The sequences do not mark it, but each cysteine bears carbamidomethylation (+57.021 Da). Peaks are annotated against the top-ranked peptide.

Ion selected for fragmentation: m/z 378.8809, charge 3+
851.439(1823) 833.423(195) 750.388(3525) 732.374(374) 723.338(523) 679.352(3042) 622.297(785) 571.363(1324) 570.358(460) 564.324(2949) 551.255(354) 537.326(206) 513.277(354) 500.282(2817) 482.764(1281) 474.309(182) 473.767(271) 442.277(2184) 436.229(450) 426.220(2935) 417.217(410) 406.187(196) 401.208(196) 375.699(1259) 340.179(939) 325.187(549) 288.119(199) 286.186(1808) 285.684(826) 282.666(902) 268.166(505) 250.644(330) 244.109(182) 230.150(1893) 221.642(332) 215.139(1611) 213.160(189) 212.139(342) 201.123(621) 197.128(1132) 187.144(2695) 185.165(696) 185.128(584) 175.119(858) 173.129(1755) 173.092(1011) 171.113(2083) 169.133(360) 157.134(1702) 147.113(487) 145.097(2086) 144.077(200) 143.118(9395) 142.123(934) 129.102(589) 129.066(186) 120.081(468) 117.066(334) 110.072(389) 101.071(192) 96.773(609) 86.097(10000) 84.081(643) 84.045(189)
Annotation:
147.113 → y1 +K
564.324 → y5
282.666 → y5(2+)
679.352 → y6 +D
340.179 → y6(2+)
750.388 → y7 +A
375.699 → y7(2+)
851.439 → y8 +T
426.220 → y8(2+)
482.764 → y9(2+) +I
171.113 → b2 +AV
129.102 → y1-H2O
286.186 → y2-NH3
732.374 → y7-H2O
833.423 → y8-H2O
417.217 → y8-H2O(2+)
143.118 → a2
145.097 → int TA-CO
173.092 → int TA
185.165 → int VI-CO
187.144 → int IT-CO
197.128 → int IT-H2O
213.160 → int VI
215.139 → int IT
288.119 → int TAD
84.081 → imm(K-NH3)
86.097 → imm(L/I)
120.081 → imm(F)
Top hit: AVITADGGFRK [confident, 99%]
Formula: C50H83N15O15; Bond coverage: 6 of 10; Precursor neutral mass: 1133.621 Da; Order taken from the database: A1-V2, G7-R10

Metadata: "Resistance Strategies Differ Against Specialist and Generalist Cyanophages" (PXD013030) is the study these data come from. Sample conditions: organism: Synechococcus; treatment: cyanophage infection. Enzyme used for proteolysis: trypsin. Fragmentation: HCD; instrument: Q Exactive.